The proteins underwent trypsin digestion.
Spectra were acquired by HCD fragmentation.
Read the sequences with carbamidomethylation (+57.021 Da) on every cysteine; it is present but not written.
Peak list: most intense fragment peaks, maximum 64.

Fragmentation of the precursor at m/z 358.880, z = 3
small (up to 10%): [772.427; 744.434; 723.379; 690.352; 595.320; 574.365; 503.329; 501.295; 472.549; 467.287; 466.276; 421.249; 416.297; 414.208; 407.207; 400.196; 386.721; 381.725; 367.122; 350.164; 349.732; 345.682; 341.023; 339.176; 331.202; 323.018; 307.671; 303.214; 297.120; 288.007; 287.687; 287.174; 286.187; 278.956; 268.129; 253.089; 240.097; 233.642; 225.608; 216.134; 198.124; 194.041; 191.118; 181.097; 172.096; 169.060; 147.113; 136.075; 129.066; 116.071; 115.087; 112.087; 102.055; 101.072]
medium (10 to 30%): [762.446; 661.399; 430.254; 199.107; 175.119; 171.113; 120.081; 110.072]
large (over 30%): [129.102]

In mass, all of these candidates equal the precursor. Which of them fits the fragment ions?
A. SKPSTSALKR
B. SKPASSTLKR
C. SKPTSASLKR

Candidate C: SKPTSASLKR. The b and y ion matches total 11 for A, 9 for B and 13 for C.

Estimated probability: 98%
Matched peaks: y6 = 661.40, y7 = 762.45, y1 = 175.12, y8^2+ = 430.25, b2-NH3 = 199.11, y4 = 503.33, b2 = 216.13, y5 = 574.37, y2 = 303.21, b2-H2O = 198.12, immonium R-NH3 = 112.09, b8 = 772.43, y6^2+ = 331.20, y7^2+ = 381.73, y7-H2O = 744.43, y2-NH3 = 286.19, y8-H2O^2+ = 421.25, y3 = 416.30, y5^2+ = 287.69